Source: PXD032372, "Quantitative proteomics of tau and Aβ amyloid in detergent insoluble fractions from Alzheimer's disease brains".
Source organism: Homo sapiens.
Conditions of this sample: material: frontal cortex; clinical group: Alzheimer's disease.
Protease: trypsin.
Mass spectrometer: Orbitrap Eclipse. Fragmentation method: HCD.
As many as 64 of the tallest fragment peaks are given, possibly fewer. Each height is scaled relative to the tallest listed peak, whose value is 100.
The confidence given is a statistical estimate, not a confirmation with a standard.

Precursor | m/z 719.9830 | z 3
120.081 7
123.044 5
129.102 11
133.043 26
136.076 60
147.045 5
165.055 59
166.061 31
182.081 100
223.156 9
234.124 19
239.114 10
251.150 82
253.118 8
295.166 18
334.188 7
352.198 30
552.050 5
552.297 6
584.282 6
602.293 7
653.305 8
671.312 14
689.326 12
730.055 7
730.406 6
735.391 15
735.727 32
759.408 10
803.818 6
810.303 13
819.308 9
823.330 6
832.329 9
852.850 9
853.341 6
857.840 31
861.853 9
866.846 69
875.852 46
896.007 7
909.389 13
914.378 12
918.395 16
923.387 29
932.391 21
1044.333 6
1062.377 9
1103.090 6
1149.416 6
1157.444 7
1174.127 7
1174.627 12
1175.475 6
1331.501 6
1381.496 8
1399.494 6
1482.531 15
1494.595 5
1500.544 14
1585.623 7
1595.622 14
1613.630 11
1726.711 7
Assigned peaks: {"182.08": "y1", "295.17": "y2", "552.30": "y5", "251.15": "b2", "352.20": "b3", "602.29": "b5", "689.33": "b6", "803.82": "b13++", "832.33": "b14++", "875.85": "b15++", "932.39": "b16++", "334.19": "b3-H2O", "584.28": "b5-H2O", "671.31": "b6-H2O", "823.33": "b14-H2O++", "866.85": "b15-H2O++", "923.39": "b16-H2O++", "223.16": "a2", "239.11": "HT internal", "120.08": "immonium F", "133.04": "immonium C(cam)", "136.08": "immonium Y"}
Best candidate: IHTYSSPTFC[Carbamidomethyl]DHC[Carbamidomethyl]GSLLY
Conf.: 0.99
Modified residues: carbamidomethylation on C10 and carbamidomethylation on C13; Chemical formula: C95H136N24O30S2; Monoisotopic mass: 2156.9296 Da; Cleavages seen: 9 of 17; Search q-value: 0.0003; Organism: Homo sapiens